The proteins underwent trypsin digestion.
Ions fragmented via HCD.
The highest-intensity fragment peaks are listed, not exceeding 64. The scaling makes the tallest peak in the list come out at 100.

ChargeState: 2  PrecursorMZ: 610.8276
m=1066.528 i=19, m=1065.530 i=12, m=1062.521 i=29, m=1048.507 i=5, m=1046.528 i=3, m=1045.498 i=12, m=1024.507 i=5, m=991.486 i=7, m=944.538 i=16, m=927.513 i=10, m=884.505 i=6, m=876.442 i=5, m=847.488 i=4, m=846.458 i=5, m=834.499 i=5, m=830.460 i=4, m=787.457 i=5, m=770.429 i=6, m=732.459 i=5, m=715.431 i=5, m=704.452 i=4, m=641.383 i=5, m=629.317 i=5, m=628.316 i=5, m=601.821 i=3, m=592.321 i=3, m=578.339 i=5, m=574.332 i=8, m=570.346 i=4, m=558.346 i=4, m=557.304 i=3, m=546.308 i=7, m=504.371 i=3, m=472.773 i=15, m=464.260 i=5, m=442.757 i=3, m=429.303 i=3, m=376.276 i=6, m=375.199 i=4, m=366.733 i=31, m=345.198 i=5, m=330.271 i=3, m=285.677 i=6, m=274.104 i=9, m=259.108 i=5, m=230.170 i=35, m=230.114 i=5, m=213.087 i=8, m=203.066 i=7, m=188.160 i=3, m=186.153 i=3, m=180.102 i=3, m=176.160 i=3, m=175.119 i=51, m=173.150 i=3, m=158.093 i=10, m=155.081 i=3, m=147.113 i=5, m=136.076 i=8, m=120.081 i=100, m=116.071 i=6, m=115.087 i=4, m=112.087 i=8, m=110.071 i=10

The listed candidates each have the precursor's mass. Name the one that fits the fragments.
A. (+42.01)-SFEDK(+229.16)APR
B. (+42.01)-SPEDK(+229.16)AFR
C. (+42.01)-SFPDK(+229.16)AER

C ((+42.01)-SFPDK(+229.16)AER). Per candidate, the matched b and y ions number 5 for A, 3 for B and 9 for C.

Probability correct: 0.99
Assigned peaks: y1 = 175.119 | y3 = 375.199 | y4 = 732.459 | y4++ = 366.733 | y5 = 847.488 | y6 = 944.538 | y6++ = 472.773 | y7++ = 546.308 | b5 = 846.458 | y1-NH3 = 158.093 | y4-NH3 = 715.431 | y5-NH3 = 830.460 | y6-NH3 = 927.513 | y6-NH3++ = 464.260 | b2-H2O = 259.108 | p-H2O++ = 601.821 | internal PD = 213.087 | internal K(+229.16)A = 429.303 | internal K(+229.16)AE = 558.346 | internal PDK(+229.16) = 570.346 | internal PDK(+229.16)A = 641.383 | internal PDK(+229.16)AE = 770.429 | immonium R-NH3 = 112.087 | immonium F = 120.081 | tag ion = 230.170